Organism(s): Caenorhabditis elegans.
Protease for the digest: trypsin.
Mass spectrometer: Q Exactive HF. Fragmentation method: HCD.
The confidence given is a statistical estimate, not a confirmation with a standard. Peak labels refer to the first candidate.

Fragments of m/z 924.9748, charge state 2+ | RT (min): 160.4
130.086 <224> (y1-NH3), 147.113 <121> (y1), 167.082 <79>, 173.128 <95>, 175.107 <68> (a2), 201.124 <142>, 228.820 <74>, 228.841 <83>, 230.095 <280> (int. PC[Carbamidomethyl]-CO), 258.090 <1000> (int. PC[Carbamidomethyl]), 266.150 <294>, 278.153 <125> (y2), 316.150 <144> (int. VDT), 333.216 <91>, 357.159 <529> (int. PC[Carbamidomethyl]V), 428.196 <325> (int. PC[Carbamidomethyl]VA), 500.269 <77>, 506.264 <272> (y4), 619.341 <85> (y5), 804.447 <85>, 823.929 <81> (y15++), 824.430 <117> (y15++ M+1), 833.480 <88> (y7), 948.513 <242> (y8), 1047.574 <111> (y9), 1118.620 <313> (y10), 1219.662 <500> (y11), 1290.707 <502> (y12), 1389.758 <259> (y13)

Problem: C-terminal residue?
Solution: K, that is, lysine.

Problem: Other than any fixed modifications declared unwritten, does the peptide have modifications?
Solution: Yes (carbamidomethylation on C4).

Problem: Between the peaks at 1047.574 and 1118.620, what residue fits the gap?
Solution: The peaks are 71.046 apart, matching alanine (A) with residue mass 71.037.

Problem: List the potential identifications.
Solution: {"TTPC[Carbamidomethyl]VATAVDTIIDLMK": "99%"}

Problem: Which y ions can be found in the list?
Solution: y1, y2, y4, y5, y7, y8, y9, y10, y11, y12, y13 and y15.

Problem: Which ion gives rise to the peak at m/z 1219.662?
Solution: The ion y11 accounts for m/z 1219.662: the last 11 residues (TAVDTIIDLMK), charge 1+.